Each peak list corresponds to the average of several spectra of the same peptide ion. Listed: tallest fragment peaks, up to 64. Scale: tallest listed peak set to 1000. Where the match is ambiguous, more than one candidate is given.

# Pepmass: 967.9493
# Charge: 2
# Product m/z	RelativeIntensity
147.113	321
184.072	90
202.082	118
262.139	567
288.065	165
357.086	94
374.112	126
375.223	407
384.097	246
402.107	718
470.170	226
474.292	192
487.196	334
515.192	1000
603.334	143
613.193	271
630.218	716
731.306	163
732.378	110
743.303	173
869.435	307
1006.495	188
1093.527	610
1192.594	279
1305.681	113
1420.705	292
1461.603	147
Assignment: C(+39.99)GSNIDLVSHHEEVLDK
ID confidence: 0.99
Other contenders: none in contention
Modified residues: cyclised carbamidomethylation on C1
Theoretical neutral mass: 1933.8840 Da
Share of listed intensity explained: 96%
Backbone bonds with an ion: 14 of 16
Protein's organism: Escherichia coli
Fragment assignments: 147.11 [y1] | 262.14 [y2] | 375.22 [y3] | 474.29 [y4] | 603.33 [y5] | 732.38 [y6] | 869.44 [y7] | 1006.50 [y8] | 1093.53 [y9] | 1192.59 [y10] | 1305.68 [y11] | 1420.71 [y12] | 288.07 [b3] | 402.11 [b4] | 515.19 [b5] | 630.22 [b6] | 743.30 [b7] | 1461.60 [b13] | 731.31 [b13^2] | 384.10 [b4-H2O] | 613.19 [b6-NH3] | 374.11 [a4] | 487.20 [a5] | 184.07 [int SN-H2O] | 202.08 [int SN]

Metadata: Organism of origin: Escherichia coli. Dissociation method: HCD.